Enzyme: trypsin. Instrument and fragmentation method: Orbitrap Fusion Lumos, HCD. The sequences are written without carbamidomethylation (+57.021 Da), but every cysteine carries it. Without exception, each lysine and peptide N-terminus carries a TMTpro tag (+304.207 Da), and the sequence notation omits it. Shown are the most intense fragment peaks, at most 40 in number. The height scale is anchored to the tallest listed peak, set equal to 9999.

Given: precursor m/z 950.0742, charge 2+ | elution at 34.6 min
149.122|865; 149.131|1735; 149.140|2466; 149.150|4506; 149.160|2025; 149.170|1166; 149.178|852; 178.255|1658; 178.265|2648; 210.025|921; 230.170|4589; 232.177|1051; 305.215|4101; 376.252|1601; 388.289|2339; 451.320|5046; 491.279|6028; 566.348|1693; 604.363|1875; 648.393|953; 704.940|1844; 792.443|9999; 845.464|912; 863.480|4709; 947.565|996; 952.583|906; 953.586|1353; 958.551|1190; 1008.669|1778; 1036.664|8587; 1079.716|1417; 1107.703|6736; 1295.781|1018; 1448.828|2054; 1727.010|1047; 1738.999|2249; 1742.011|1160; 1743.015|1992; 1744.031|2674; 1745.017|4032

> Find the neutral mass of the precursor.
(m/z − 1.00728) × 2 = 1898.134 Da.

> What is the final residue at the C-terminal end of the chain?
K, lysine.

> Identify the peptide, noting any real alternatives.
ADIKAPEDK
Confidence: confident, 99%

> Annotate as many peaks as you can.
y4 792.443, b4 1036.664, b5 1107.703, b2 491.279, y1 451.320, y5 863.480, cleaved tag 305.215, b8 1448.828, b3 604.363, y7(2+) 704.940, a4 1008.669, y2 566.348, b1 376.252, y6 1295.781, y6(2+) 648.393, y5-18 845.464

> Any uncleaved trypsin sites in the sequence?
1, C-terminal to K4.